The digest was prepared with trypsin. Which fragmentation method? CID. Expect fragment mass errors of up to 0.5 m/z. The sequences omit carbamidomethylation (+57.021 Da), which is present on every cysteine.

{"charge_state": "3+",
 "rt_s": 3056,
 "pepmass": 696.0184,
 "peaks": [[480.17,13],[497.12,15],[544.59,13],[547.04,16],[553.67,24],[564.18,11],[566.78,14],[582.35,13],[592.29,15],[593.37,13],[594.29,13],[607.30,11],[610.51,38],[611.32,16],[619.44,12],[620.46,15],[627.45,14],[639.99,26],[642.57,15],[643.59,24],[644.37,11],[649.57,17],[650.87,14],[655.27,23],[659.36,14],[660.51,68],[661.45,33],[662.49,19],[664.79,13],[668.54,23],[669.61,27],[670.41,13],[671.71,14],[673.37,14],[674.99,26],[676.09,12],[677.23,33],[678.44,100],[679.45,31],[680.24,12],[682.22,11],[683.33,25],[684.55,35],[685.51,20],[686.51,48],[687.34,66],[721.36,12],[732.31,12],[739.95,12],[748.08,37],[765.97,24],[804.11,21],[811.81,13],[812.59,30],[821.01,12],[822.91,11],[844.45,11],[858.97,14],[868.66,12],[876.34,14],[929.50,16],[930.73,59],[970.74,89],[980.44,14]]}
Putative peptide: SQVHAASGAIALMQLQEGM[Oxidation]K (confidence 70%); or SQVHAASGAIALM[Oxidation]QLQEGMK (confidence 25%)
Neutral mass: 2085.033 Da
Assignments (first sequence): 480.17 is y4+ | 721.36 is y6+ | 980.44 is y8+ | 619.44 is b13++ | 683.33 is b14++ | 739.95 is b15++ | 804.11 is b16++ | 868.66 is b17++ | 970.74 is b19++ | 610.51 is b13-H2O++